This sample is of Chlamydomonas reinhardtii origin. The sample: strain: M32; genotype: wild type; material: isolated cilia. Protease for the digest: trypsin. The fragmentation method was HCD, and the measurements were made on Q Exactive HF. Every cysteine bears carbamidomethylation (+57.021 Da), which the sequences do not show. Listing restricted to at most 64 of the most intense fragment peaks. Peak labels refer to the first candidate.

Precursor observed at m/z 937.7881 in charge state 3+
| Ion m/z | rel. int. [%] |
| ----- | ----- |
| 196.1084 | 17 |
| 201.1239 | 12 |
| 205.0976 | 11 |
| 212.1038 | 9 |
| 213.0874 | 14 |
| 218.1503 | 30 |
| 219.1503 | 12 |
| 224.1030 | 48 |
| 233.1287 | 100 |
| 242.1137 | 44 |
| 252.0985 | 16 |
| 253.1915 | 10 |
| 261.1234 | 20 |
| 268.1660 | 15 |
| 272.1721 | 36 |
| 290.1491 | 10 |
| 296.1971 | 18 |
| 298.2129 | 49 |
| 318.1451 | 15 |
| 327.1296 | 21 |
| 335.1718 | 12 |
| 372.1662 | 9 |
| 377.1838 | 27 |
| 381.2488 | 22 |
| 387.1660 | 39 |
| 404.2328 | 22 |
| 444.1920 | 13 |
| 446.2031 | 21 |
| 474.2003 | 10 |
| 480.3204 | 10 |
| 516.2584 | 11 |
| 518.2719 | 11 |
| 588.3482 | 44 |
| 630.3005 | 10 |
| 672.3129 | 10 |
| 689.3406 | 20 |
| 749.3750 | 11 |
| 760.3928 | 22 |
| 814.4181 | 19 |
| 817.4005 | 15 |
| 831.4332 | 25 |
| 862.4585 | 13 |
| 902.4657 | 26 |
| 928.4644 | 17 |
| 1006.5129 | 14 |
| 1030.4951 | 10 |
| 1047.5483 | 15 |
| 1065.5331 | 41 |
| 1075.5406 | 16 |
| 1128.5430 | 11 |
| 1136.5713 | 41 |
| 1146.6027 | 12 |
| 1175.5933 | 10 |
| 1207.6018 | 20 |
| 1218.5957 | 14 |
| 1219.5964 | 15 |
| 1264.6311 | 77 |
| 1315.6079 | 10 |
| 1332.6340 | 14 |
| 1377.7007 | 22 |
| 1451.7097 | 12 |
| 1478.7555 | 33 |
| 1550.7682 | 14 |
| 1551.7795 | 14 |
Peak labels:
m/z 201.12: y2-NH3
m/z 218.15: y2
m/z 224.10: b3-H2O
m/z 242.11: b3
m/z 318.15: int GPY
m/z 372.17: int NWA
m/z 387.17: b4-H2O
m/z 404.23: y3
m/z 444.19: b5-H2O
m/z 446.20: int PYGQ
m/z 516.26: int FRPD
m/z 518.27: y4
m/z 672.31: y6-NH3
m/z 689.34: y6
m/z 817.40: y8
m/z 1006.51: b9
m/z 1175.59: y21(2+)
m/z 1218.60: b11
m/z 1219.60: b11 13C
m/z 1315.61: b12
m/z 1332.63: y13-NH3
Candidate peptides:
#1 SGPYGQIFRPDN[Ammonia-loss]FVFGQTGAGNNWAK - very low, 25%
#2 SGPYGQIFRPDNFVFGQ[Ammonia-loss]TGAGNNWAK - very low, 10%
#3 none of these - medium, 65%
Positional isomers that this scan does not fully resolve.
Observed mass: 2810.342 Da